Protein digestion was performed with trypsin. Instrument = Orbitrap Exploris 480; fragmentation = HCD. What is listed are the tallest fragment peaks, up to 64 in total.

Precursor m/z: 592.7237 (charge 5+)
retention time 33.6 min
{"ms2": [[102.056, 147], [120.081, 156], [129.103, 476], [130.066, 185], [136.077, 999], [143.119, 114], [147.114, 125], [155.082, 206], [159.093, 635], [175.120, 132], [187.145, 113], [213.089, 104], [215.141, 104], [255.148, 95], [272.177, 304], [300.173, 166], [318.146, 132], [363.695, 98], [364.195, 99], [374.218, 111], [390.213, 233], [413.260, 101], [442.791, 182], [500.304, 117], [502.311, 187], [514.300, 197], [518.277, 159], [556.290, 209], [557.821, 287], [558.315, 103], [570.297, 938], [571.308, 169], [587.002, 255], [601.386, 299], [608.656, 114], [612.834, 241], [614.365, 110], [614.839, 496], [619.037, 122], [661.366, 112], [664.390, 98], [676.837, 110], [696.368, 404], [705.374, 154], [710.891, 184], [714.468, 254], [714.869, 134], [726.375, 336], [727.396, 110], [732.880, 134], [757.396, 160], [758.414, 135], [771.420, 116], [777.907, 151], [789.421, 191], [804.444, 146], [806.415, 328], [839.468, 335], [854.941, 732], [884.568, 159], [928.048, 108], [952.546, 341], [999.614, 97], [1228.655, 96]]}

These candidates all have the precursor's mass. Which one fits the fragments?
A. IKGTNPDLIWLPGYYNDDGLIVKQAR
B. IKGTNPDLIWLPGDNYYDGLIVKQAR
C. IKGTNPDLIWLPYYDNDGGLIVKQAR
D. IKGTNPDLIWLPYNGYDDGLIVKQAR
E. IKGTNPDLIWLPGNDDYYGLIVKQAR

A; IKGTNPDLIWLPGYYNDDGLIVKQAR.

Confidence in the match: 99%
Peaks accounted for: 136.077 immonium Y; 155.082 int. PG; 159.093 immonium W; 175.120 y1; 213.089 int. PD; 272.177 int. IW-CO; 300.173 int. IW; 318.146 int. PGY; 363.695 b7 2+; 374.218 y3; 413.260 int. LIW; 442.791 y8 2+; 500.304 y9 2+; 502.311 y4; 514.300 b5; 557.821 y10 2+; 570.297 y15 3+; 601.386 y5; 614.839 y11 2+; 696.368 y12 2+; 714.468 y6; 726.375 b7; 777.907 y13 2+; 806.415 y14 2+; 839.468 b8; 854.941 y15 2+; 884.568 y8; 952.546 b9; 999.614 y9; 1228.655 y11